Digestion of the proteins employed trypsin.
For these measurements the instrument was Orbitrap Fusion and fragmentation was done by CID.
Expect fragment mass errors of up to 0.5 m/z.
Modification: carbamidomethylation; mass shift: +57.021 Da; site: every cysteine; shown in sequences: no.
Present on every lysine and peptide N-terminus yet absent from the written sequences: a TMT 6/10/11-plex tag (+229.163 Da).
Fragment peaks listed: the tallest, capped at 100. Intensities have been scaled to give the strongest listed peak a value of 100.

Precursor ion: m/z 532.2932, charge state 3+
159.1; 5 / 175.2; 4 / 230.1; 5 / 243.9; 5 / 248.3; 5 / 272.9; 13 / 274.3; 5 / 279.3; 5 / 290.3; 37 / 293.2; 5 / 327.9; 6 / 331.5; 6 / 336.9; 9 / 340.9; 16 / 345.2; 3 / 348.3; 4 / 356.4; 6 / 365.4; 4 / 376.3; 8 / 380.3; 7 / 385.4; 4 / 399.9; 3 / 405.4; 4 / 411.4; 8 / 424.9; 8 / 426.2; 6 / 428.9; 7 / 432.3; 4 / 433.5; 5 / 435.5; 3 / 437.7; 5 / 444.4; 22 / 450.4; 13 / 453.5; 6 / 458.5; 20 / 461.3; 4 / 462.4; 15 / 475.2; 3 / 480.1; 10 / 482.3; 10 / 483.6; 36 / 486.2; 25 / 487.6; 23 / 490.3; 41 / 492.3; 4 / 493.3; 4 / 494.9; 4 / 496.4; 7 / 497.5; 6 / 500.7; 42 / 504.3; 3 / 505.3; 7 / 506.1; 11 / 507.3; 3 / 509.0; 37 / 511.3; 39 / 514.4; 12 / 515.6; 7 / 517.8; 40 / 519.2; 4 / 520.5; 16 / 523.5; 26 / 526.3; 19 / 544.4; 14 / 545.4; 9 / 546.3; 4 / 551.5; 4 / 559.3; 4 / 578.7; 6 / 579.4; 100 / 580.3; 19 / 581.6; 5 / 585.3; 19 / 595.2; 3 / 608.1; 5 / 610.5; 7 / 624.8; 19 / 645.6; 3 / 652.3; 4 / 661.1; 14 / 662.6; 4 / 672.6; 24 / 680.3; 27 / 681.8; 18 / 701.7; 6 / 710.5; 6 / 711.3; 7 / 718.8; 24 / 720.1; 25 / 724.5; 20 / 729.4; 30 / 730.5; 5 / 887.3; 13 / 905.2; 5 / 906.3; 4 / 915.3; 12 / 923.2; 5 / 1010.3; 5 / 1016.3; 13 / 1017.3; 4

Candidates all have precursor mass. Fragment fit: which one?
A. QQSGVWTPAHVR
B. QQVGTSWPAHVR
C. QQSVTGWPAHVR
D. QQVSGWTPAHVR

(D)
Matching b and y ions: 17 for A, 14 for B, 14 for C and 21 for D.

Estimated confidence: almost certain
Fragment matches: imm(W) = 159.1; y1 = 175.2; y5++ = 290.3; y6++ = 340.9; b6++ = 458.5; y8++ = 462.4; y4 = 482.3; b2 = 486.2; y9++ = 506.1; b7++ = 509.0; precursor-H2O+++ = 526.3; y5 = 579.4; y5 M+1 = 580.3; b3 = 585.3; y6 = 680.3; b5 = 729.4; b5 M+1 = 730.5